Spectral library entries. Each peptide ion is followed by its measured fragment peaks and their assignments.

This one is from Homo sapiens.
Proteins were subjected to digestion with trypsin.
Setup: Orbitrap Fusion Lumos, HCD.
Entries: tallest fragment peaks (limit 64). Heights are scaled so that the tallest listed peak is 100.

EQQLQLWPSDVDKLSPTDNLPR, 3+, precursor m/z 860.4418
- 159.091 | 8 "W immonium"
- 175.119 | 3 "y1"
- 178.242 | 12
- 212.102 | 4
- 214.155 | 5 "internal-QL-28"
- 240.097 | 19 "b2-18"
- 242.149 | 13 "internal-QL"
- 257.124 | 5 "internal-QQ"
- 258.108 | 11 "b2"
- 272.171 | 5 "y2"
- 300.118 | 5 "internal-PSD"
- 351.129 | 6
- 353.181 | 9
- 355.233 | 6 "internal-LQL"
- 368.156 | 47 "b3-18"
- 370.208 | 5 "internal-QQL"
- 371.192 | 6
- 386.167 | 11 "b3"
- 399.187 | 5 "internal-PSDV"
- 400.230 | 4
- 428.228 | 3 "internal-QLW"
- 453.245 | 4
- 481.240 | 17 "b4-18"
- 499.250 | 4 "b4"
- 499.298 | 17 "y4"
- 514.214 | 8 "internal-PSDVD"
- 570.821 | 4 "y10^2+"
- 609.298 | 8 "b5-18"
- 642.308 | 8 "internal-PSDVDK"
- 700.292 | 4
- 714.388 | 3
- 722.381 | 10 "b6-18"
- 735.382 | 3 "y13^2+"
- 737.381 | 4
- 740.392 | 4 "b6"
- 755.392 | 9
- 778.898 | 5 "y14^2+"
- 796.474 | 4
- 812.424 | 36 "y7"
- 818.419 | 6 "y15-18^2+"
- 827.424 | 100 "y15^2+"
- 828.389 | 3
- 842.424 | 8
- 899.456 | 42 "y8"
- 908.460 | 3 "b7-18"
- 911.457 | 6 "y16-18^2+"
- 911.953 | 8 "y16-17^2+"
- 920.463 | 55 "y16^2+"
- 926.471 | 3 "b7"
- 977.005 | 22 "y17^2+"
- 1012.539 | 20 "y9"
- 1032.029 | 6 "y18-18^2+"
- 1032.523 | 22 "y18-17^2+"
- 1041.034 | 11
- 1097.576 | 15 "y19^2+"
- 1133.543 | 6
- 1140.634 | 13 "y10"
- 1153.096 | 5 "y20-17^2+"
- 1161.605 | 7 "y20^2+"
- 1255.660 | 13 "y11"
- 1354.727 | 5 "y12"
- 1434.706 | 3
- 1556.787 | 4 "y14"
- 1653.838 | 24 "y15"
P(correct): 0.99